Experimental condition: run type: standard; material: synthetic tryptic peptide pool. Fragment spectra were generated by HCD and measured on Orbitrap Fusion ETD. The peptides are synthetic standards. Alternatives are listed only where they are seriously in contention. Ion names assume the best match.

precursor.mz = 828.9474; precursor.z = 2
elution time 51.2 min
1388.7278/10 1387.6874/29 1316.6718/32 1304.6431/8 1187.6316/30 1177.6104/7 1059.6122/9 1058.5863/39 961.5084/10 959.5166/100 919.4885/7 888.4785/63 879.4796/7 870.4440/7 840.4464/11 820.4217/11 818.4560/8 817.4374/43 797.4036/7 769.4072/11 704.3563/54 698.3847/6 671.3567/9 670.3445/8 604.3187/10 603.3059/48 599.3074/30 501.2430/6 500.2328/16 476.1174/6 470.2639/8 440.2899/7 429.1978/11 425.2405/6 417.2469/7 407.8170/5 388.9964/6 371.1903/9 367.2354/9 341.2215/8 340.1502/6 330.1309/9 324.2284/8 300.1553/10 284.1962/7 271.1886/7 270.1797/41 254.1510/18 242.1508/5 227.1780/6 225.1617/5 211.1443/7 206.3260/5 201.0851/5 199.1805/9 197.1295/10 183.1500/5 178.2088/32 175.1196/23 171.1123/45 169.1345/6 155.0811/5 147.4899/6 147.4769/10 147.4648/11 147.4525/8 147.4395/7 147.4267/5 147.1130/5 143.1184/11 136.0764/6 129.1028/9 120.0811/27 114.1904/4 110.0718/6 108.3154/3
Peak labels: {"175.1196": "y1 +R", "417.2469": "y3 +LE", "603.3059": "y5 +GE", "704.3563": "y6 +T", "817.4374": "y7 +L", "888.4785": "y8 +A", "959.5166": "y9 +A", "1058.5863": "y10 +V", "1187.6316": "y11 +E", "1316.6718": "y12 +E", "1387.6874": "y13 +A", "171.1123": "b2 +AV", "270.1797": "b3 +V", "341.2215": "b4 +A", "470.2639": "b5 +E", "599.3074": "b6 +E", "698.3847": "b7 +V", "769.4072": "b8 +A", "840.4464": "b9 +A", "143.1184": "a2", "820.4217": "p-NH3^2", "201.0851": "int AE", "242.1508": "int VAA", "300.1553": "int VAE", "330.1309": "int AEE", "371.1903": "int EVAA", "429.1978": "int VAEE", "604.3187": "y5+i"}
Proposed peptide: AVVAEEVAALTGELER
How sure: 99%
Modified residues: none
Intensity explained: 64%
Cleavages seen: 12 of 15
Precursor neutral mass: 1655.880 Da
Cleavage: one end was not made by the enzyme